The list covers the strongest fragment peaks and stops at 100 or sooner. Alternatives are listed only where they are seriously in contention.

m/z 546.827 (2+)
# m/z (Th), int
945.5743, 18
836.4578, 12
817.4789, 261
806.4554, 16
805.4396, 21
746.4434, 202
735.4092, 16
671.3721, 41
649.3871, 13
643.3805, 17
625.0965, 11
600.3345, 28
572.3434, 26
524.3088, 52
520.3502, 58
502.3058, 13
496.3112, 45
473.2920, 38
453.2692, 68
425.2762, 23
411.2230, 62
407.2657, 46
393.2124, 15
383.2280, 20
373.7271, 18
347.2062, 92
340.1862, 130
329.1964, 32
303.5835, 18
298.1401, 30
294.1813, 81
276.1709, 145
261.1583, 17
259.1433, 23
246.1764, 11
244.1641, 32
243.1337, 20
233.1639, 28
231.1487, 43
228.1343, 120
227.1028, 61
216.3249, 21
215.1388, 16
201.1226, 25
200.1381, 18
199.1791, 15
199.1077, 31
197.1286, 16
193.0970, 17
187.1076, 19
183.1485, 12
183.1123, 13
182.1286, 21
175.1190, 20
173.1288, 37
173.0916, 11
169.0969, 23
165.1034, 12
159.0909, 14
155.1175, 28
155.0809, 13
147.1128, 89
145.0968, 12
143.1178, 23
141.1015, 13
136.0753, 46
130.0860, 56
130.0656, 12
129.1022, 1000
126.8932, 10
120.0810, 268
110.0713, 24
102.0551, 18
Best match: FKAPELLFK - 0.99
Chemical formula: C55H85N11O12
Matched intensity: 69%
Backbone bonds with an ion: 8 of 8
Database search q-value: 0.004
From protein: Actin-2 (H312_02253, A0A059F032)
Residues: 252-260
Protein's organism: Anncaliia algerae
Precursor neutral mass: 1091.639 Da
Order not shown by the fragments: none
Explained peaks: [(102.06, "E immonium"), (120.08, "F immonium"), (129.10, "y1-H2O"), (130.09, "y1-NH3"), (147.11, "y1"), (259.14, "b2-NH3"), (276.17, "b2"), (294.18, "y2"), (298.14, "int APE"), (329.20, "b3-H2O"), (340.19, "int PEL"), (347.21, "b3"), (373.73, "y6++"), (407.27, "y3"), (411.22, "int APEL"), (453.27, "int PELL"), (473.29, "y8++"), (520.35, "y4"), (649.39, "y5"), (746.44, "y6"), (817.48, "y7"), (945.57, "y8")]

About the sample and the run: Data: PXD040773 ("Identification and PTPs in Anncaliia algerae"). Organism: Anncaliia algerae. The sample: material: purified polar tubes from germinated spores; extract: total extract: 2.5% SDS with 100 mM DTT. Proteins were digested with trypsin. Spectra from Q Exactive HF, fragmentation method HCD.